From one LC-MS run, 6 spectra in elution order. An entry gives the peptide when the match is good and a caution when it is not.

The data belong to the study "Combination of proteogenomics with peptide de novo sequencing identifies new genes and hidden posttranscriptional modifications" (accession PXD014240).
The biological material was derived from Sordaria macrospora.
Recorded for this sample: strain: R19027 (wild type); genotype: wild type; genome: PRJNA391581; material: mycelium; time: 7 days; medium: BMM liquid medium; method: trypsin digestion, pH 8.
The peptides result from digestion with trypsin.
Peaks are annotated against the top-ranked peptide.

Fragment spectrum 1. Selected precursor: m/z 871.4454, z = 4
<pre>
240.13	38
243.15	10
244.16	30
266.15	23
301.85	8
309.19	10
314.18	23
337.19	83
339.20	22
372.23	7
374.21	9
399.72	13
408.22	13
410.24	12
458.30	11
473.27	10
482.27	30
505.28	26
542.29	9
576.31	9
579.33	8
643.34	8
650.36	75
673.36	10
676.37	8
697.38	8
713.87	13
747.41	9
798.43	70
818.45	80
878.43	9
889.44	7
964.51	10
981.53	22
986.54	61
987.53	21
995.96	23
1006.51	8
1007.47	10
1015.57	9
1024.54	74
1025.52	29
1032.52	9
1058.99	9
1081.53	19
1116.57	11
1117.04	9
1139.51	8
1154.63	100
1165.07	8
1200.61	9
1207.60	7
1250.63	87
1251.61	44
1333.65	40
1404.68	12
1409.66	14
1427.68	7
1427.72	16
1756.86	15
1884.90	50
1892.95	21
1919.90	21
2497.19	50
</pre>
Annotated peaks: {"y2": 244.16, "y3": 372.23, "y4": 473.27, "y7": 798.43, "y7 2+": 399.72, "y9": 1024.54, "y11": 1250.63, "y17": 1919.90, "y18 2+": 995.96, "y22 2+": 1165.07, "y24": 2497.19, "b2": 243.15, "b3": 314.18, "b5": 482.27, "b6": 579.33, "b7": 650.36, "b8": 747.41, "b8 2+": 374.21, "b9": 818.45, "b11": 986.54, "b12 2+": 542.29, "b13": 1154.63, "b16 2+": 697.38, "y9-H2O": 1006.51, "y12-H3PO4": 1333.65, "y13-H3PO4": 1404.68, "y18-H3PO4": 1892.95, "int. PAP": 266.15, "int. APAP": 337.19, "int. PAAV": 339.20, "int. PAPAA": 408.22, "int. PAAVA": 410.24, "int. PAPAPA": 505.28}
Likeliest peptide: NKAPAPAPAPAPAPAAVATTSKAT[Phospho]PEPEPVETQPK (moderate) / NKAPAPAPAPAPAPAAVATTS[Phospho]KATPEPEPVETQPK (very low) / NKAPAPAPAPAPAPAAVAT[Phospho]TSKATPEPEPVETQPK (very low) / NKAPAPAPAPAPAPAAVATT[Phospho]SKATPEPEPVETQPK (very low)

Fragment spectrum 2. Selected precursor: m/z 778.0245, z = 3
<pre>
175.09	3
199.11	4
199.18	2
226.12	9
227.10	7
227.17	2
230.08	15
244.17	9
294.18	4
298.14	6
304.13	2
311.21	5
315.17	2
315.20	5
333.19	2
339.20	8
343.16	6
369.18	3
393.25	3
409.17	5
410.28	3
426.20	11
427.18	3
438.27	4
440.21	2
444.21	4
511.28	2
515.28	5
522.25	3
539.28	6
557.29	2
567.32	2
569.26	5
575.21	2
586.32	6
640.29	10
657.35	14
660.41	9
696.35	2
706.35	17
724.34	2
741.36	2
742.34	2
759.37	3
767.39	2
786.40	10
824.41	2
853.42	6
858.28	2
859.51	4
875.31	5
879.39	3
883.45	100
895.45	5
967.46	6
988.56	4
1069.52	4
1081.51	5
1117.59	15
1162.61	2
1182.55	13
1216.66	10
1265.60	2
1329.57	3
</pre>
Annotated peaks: {"y2": 244.17, "y3": 315.20, "y5": 515.28, "y6": 586.32, "y7": 657.35, "y8": 786.40, "y9": 883.45, "y11": 1069.52, "b2": 230.08, "b3": 343.16, "b4": 444.21, "b5": 557.29, "b6": 759.37, "y17-H2O 2+": 879.39, "b4-H2O": 426.20, "b4-NH3": 427.18, "b5-H2O": 539.28, "b6-H2O": 741.36, "b6-NH3": 742.34, "a3": 315.17, "int. EP-CO": 199.11, "int. EP": 227.10, "int. PEA": 298.14, "int. W[Oxidation]T": 304.13, "int. PEAA": 369.18, "int. PEAAA": 440.21, "int. PEAAAE": 569.26}
Likeliest peptide: DNLTLW[Oxidation]TSSDNGEPEAAAEAPK (high)
Precursor mass error: +0.6 ppm

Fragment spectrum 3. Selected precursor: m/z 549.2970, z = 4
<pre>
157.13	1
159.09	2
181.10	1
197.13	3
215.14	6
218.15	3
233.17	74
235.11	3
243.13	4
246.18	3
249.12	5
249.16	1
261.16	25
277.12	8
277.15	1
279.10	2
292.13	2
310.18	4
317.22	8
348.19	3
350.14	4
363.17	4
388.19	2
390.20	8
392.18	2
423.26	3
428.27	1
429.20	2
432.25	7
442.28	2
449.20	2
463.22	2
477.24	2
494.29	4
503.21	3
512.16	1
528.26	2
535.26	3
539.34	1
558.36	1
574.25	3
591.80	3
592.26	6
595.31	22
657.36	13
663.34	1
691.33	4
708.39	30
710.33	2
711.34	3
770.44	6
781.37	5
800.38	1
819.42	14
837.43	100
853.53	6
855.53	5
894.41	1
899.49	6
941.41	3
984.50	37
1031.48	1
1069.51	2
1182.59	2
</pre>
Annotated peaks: {"y2": 310.18, "y3": 423.26, "y4": 494.29, "y5": 657.36, "y6": 770.44, "y7": 899.49, "b5": 558.36, "b10": 1069.51, "b10 2+": 535.26, "b11": 1182.59, "b11 2+": 591.80}
Likeliest peptide: KLTSKPSN[Ammonia-loss]DDLLEIYALYK (very low)

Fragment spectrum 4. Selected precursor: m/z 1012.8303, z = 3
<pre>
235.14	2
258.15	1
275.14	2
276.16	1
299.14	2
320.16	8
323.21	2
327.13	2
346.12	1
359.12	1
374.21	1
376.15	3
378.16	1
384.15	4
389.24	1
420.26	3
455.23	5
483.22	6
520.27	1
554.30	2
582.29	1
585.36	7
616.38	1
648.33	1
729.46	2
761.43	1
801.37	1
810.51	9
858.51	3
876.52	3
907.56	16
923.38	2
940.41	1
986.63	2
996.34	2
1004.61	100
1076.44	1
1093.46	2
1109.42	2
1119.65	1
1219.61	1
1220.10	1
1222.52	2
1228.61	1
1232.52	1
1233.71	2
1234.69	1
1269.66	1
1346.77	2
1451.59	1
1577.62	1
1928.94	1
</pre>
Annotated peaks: {"y2": 276.16, "y3": 389.24, "y5": 585.36, "y7": 810.51, "y8": 907.56, "y9": 1004.61, "y10": 1119.65, "y12": 1346.77, "b3": 320.16, "b4": 483.22, "b5": 582.29, "b8": 940.41, "b10": 1232.52, "b13": 1577.62, "y2-H2O": 258.15, "b8-NH3": 923.38, "a4": 455.23, "a5": 554.30, "int. YY-CO": 299.14, "int. PPK": 323.21, "int. YY": 327.13, "int. ESE": 346.12, "int. N[Deamidated]NE": 359.12, "int. YVN[Deamidated]": 378.16, "int. GYY": 384.15, "int. PPPK": 420.26, "int. PPPKPV": 616.38}
Likeliest peptide: VGYYVN[Deamidated]NEYESEELINDPPPKPVIEK (low) / VGYYVNN[Deamidated]EYESEELINDPPPKPVIEK (very low)

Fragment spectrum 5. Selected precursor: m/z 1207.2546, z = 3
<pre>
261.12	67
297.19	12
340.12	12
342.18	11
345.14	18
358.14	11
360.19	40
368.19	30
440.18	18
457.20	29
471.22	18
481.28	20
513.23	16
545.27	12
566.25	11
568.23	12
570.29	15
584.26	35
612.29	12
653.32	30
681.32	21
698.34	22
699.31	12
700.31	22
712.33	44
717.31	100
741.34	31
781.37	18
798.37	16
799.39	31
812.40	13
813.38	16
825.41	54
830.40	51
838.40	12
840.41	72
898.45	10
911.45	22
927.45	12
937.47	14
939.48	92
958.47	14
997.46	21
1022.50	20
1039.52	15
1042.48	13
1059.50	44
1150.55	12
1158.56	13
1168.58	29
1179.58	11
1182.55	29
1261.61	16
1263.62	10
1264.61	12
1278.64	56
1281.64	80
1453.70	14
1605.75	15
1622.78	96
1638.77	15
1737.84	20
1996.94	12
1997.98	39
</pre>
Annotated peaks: {"y2": 261.12, "y3": 360.19, "y5": 545.27, "y7": 717.31, "y8": 830.40, "y9": 958.47, "y10": 1059.50, "y19": 1997.98, "b4": 345.14, "b6": 513.23, "b7": 584.26, "b8": 712.33, "b9": 825.41, "b11": 997.46, "b13": 1182.55, "b17": 1622.78, "y3-H2O": 342.18, "y4-NH3": 471.22, "y7-H2O": 699.31, "y8-H2O": 812.40, "y8-NH3": 813.38, "y10-NH3": 1042.48, "b7-H2O": 566.25, "b17-NH3": 1605.75, "int. PAK": 297.19, "int. GDGQ": 358.14, "int. PAAQ": 368.19, "int. PAAQI": 481.28, "int. PAKEGE": 612.29}
Likeliest peptide: SAGEPAAQIGDGQVQNVPAKEGEEVVTQIGDGQVQN (high)
Precursor mass error: +0.6 ppm

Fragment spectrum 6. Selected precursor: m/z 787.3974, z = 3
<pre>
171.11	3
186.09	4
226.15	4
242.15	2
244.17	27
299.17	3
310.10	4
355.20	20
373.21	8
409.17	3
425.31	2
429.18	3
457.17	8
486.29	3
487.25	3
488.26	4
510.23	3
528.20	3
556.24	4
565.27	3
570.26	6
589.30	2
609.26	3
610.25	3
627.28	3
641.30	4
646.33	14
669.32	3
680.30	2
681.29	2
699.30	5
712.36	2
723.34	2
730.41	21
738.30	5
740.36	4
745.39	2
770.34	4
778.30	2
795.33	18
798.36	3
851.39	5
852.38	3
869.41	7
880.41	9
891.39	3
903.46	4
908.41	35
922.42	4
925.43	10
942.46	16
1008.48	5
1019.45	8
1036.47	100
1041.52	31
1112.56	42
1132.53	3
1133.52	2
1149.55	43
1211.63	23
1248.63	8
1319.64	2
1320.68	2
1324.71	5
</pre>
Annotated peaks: {"y2": 244.17, "y3": 373.21, "y4": 486.29, "y6": 730.41, "y8": 942.46, "y9": 1041.52, "y10": 1112.56, "y11": 1211.63, "y12": 1324.71, "b2": 186.09, "b3": 299.17, "b5": 565.27, "b6": 680.30, "b7": 795.33, "b8": 908.41, "b9": 1036.47, "b10": 1149.55, "b11": 1248.63, "y2-H2O": 226.15, "y3-H2O": 355.20, "y8-NH3": 925.43, "b7-NH3": 778.30, "b9-NH3": 1019.45, "b9-NH3 2+": 510.23, "b10-NH3": 1132.53, "a8": 880.41, "a9": 1008.48, "int. IQ": 242.15, "int. N[Ammonia-loss]DP": 310.10, "int. VN[Ammonia-loss]DP": 409.17, "int. N[Ammonia-loss]DPF": 457.17}
Likeliest peptide: NAIEHDDIQIVAVN[Ammonia-loss]DPFIEPK (moderate)